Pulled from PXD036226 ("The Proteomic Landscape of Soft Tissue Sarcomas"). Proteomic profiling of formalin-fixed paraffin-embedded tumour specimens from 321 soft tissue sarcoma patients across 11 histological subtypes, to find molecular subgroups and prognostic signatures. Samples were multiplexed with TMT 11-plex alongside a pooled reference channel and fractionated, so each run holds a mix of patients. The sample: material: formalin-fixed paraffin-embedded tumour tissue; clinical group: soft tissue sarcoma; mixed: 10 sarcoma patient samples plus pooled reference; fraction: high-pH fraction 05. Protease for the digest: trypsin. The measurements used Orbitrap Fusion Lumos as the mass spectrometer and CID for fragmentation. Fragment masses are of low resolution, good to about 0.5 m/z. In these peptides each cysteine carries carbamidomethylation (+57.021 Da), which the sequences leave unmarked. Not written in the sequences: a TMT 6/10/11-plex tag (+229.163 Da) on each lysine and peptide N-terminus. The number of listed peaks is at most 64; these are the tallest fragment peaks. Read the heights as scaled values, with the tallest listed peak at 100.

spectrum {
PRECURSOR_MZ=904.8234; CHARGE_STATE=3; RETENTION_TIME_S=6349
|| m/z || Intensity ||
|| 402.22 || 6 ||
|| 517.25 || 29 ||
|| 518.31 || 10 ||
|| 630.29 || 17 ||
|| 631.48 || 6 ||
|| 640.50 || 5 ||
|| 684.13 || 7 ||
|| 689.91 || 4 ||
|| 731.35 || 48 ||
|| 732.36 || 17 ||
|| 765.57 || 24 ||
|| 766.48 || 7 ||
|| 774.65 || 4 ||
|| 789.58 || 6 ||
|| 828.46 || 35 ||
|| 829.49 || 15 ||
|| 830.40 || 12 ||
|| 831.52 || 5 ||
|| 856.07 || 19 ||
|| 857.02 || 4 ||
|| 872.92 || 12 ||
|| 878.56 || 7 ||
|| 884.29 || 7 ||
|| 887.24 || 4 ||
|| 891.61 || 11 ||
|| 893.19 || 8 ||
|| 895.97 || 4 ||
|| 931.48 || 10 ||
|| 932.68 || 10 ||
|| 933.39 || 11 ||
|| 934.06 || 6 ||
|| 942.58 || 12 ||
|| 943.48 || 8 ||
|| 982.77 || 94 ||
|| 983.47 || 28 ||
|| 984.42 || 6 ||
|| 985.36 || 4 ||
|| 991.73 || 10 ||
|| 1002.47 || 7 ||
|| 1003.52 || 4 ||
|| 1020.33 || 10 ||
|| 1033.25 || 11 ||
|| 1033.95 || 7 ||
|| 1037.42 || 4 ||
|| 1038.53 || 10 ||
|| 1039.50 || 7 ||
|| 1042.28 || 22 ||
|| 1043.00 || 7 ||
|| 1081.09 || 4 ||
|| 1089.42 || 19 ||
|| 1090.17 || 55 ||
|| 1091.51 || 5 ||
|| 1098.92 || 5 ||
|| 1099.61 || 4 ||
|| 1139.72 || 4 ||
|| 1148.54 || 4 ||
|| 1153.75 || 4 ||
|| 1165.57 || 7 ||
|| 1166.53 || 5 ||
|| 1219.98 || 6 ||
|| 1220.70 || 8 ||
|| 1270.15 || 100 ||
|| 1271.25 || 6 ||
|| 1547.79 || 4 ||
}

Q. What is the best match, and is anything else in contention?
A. ALDEGIPITSASYYATVTLDQVR [99%]

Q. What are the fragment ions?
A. y3 at 402.22 | y4 at 517.25 | y5 at 630.29 | y6 at 731.35 | y7 at 830.40 | y8 at 931.48 | y9 at 1002.47 | y10 at 1165.57 | b6 at 828.46 | b8 at 1038.53 | b9 at 1139.72 | b13 at 1547.79 | b14 2+ at 856.07 | b15 2+ at 891.61 | b17 2+ at 991.73 | b18 2+ at 1042.28 | b21 2+ at 1219.98 | b22 2+ at 1270.15 | y10-NH3 at 1148.54 | b13-H2O 2+ at 765.57 | b17-H2O 2+ at 982.77 | b18-H2O 2+ at 1033.25 | b16-H2O 2+ or b16-NH3 2+ at 933.39 | y4 isotope at 518.31 | y5 isotope at 631.48 | y6 isotope at 732.36 | b6 isotope at 829.49 | y7 isotope at 831.52 | y9 isotope at 1003.52 | b8 isotope at 1039.50 | y10 isotope at 1166.53

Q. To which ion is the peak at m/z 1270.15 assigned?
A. mz=1270.15; ion=b22 2+; description=the first 22 residues (ALDEGIPITSASYYATVTLDQV), charge 2+